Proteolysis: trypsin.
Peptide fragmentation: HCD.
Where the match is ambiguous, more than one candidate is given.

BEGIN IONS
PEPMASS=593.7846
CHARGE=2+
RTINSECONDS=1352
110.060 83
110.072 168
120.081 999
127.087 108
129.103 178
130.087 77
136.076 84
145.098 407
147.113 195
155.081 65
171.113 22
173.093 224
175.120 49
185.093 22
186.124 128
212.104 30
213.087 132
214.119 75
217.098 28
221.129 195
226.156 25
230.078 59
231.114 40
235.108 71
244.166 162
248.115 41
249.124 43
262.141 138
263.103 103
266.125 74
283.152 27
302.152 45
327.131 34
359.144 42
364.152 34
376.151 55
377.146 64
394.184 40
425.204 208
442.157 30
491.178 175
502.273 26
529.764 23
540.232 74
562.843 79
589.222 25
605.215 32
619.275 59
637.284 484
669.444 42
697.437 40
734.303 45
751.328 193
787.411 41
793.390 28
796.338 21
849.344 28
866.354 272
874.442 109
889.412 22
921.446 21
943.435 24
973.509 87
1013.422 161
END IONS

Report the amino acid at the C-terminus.
Lysine (K)

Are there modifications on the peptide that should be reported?
No modification to report.

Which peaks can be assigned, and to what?
immonium F	120.081
y1	147.113
y1-H2O	129.103
immonium H	110.072
y2	244.166
y1-NH3	130.087
b3	266.125
b3-H2O	248.115
b4	394.184
internal SEF	364.152
y6	793.390
y2-H2O	226.156
b7	796.338
y7	921.446

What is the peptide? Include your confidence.
GAHQWSEFPK
Posterior probability: 99%
Further peaks fit a co-eluting peptide: ATFDNPDYDK, charge 2, m/z 593.26; its peaks: b2 173.093, y2 262.141, y3 425.204, y4 540.232, y5 637.284, y6 751.328, y7 866.354, y8 1013.422